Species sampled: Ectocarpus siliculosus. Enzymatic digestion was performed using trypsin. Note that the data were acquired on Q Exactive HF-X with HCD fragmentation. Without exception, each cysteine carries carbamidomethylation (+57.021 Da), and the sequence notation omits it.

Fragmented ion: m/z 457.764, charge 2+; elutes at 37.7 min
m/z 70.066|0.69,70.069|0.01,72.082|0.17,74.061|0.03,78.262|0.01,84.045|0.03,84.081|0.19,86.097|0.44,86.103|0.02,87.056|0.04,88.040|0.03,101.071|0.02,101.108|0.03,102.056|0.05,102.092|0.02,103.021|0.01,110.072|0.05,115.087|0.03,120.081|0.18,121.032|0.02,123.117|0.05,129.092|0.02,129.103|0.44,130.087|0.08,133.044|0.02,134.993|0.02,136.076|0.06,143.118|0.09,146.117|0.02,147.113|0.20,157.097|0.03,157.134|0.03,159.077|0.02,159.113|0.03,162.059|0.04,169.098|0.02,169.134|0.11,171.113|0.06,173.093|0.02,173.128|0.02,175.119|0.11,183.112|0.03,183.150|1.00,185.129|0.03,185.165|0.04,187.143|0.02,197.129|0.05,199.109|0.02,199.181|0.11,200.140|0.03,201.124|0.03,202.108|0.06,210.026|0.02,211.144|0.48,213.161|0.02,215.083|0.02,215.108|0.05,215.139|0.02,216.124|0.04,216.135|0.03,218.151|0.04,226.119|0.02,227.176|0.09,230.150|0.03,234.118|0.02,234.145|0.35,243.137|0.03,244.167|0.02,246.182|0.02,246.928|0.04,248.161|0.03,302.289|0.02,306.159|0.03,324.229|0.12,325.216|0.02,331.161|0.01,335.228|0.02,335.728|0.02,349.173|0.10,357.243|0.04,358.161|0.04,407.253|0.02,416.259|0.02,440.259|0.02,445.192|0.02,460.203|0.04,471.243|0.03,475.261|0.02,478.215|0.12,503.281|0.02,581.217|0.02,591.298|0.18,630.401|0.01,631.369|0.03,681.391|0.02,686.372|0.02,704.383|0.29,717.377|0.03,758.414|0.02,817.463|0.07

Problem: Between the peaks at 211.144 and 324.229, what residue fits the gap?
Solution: Here the gap is 113.085, a match for leucine or isoleucine (L/I) with its residue mass of 113.084.

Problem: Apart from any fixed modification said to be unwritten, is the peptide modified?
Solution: No reportable modification.

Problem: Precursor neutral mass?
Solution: 913.513 Da, where the mass equals 2 times (m/z − 1.00728).

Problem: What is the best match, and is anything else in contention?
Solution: PIIIEDSK, 0.99

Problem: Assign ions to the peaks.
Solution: 70.066 = immonium P | 84.045 = immonium E-H2O | 84.081 = immonium K-NH3 | 86.097 = immonium L/I | 88.040 = immonium D | 101.108 = immonium K | 102.056 = immonium E | 129.103 = y1-H2O | 130.087 = y1-NH3 | 147.113 = y1 | 183.150 = a2 | 199.181 = internal II-CO | 211.144 = b2 | 216.135 = y2-H2O | 227.176 = internal II | 234.145 = y2 | 324.229 = b3 | 331.161 = y3-H2O | 349.173 = y3 | 358.161 = internal IED | 445.192 = internal IEDS | 460.203 = y4-H2O | 471.243 = internal IIED | 478.215 = y4 | 591.298 = y5 | 686.372 = y6-H2O | 704.383 = y6 | 817.463 = y7

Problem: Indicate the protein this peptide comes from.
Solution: Fructose-1,6-bisphosphatase, cytosolic (Esi_0142_0023, D7FK80), residues 104 to 111.

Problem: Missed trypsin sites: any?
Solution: No missed sites.